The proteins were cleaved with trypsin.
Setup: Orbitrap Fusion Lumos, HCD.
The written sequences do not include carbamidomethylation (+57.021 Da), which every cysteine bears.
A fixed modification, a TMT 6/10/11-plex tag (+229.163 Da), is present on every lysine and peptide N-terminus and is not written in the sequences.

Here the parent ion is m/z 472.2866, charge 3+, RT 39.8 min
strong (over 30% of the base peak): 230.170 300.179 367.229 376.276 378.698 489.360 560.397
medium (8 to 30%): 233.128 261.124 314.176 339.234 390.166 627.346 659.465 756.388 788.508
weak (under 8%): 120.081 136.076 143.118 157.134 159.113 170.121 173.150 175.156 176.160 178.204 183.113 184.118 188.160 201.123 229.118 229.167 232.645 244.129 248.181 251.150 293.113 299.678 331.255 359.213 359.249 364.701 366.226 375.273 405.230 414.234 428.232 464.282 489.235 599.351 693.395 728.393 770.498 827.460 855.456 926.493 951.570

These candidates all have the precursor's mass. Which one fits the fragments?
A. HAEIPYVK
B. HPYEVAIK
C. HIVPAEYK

The peptide is HPYEVAIK (B).

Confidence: very high, 99%
Matched peaks: 376.28 y1 +K; 489.36 y2 +I; 560.40 y3 +A; 659.47 y4 +V; 788.51 y5 +E; 951.57 y6 +Y; 367.23 b1 +H; 184.12 b1^2; 464.28 b2 +P; 232.65 b2^2; 627.35 b3 +Y; 314.18 b3^2; 756.39 b4 +E; 378.70 b4^2; 855.46 b5 +V; 428.23 b5^2; 926.49 b6 +A; 359.25 y1-NH3; 770.50 y5-H2O; 339.23 a1; 599.35 a3; 728.39 a4; 827.46 a5; 201.12 internal EV-CO; 229.12 internal EV; 233.13 internal PY-CO; 261.12 internal PY; 293.11 internal YE; 390.17 internal PYE; 489.24 internal PYEV; 136.08 imm Y; 230.17 intact tag